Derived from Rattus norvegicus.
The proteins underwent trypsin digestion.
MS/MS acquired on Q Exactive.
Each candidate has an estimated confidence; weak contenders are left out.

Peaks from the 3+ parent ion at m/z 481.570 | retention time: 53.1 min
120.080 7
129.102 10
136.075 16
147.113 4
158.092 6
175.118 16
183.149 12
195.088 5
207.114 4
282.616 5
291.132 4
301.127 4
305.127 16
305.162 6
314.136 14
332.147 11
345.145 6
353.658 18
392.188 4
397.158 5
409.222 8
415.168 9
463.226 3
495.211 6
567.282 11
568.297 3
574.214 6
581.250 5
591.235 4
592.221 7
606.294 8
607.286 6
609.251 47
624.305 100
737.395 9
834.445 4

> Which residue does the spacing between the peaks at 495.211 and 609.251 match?
Here the gap is 114.040, a match for asparagine (N) with its residue mass of 114.043.

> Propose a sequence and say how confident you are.
GHHYNPLGSASFR
Reliability: 99%
Close rivals: none

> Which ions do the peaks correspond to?
175.118 (y(1)); 409.222 (y(3)); 567.282 (y(5)); 624.305 (y(6)); 737.395 (y(7)); 834.445 (y(8)); 195.088 (b(2)); 332.147 (b(3)); 495.211 (b(4)); 609.251 (b(5)); 305.127 (b(5)++); 353.658 (b(6)++); 158.092 (y(1)-NH3); 305.162 (y(2)-NH3); 392.188 (y(3)-NH3); 463.226 (y(4)-NH3); 606.294 (y(6)-H2O); 607.286 (y(6)-NH3); 314.136 (b(3)-H2O); 591.235 (b(5)-H2O); 592.221 (b(5)-NH3); 345.145 (b(6)-NH3++); 301.127 (int(HY)); 415.168 (int(HYN)); 120.080 (imm(F)); 136.075 (imm(Y))

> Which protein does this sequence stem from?
Nebulette (Nebl, D4A164), residues 255 to 267; number of other genes with the same peptide: 1.

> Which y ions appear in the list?
y1, y3, y5, y6, y7 and y8.

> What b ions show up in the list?
b2, b3, b4, b5 and b6.

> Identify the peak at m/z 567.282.
That's y(5) at m/z 567.282, in other words the last 5 residues (SASFR), charge 1+.